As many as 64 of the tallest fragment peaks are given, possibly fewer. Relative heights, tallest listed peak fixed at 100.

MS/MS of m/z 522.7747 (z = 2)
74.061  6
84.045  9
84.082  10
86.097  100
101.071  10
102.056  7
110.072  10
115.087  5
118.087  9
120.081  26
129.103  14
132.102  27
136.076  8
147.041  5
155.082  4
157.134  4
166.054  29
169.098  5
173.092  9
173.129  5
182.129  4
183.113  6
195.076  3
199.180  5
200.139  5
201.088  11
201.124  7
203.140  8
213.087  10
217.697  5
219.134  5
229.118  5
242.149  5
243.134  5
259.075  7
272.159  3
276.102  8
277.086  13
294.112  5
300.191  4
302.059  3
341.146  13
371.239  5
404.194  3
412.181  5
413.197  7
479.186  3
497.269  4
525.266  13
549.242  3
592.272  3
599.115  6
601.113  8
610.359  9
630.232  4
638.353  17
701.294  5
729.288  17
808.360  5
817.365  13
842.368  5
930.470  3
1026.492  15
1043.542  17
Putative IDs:
* LPAGDALLQM(+15.99) (60%)
* PAGDALLQM(+15.99)I (25%)
* something unlisted (15%)
The evidence is split between these peptides.
Neutral mass: 1043.535 Da
Fragment annotation, assuming the first: 166.054 is y1; 294.112 is y2; 525.266 is b6; 638.353 is b7; 102.056 is y1-64; 276.102 is y2-18; 277.086 is y2-17; 817.365 is y8-17; 497.269 is a6; 610.359 is a7; 341.146 is internal PAGD; 412.181 is internal PAGDA; 84.045 is immonium Q-17; 86.097 is immonium L/I; 101.071 is immonium Q

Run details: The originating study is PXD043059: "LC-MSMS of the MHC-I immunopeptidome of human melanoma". Biological source: Homo sapiens. The sample: extract: MHC class I immunoprecipitated peptides. Protease: none. The instrument in this experiment was orbitrap.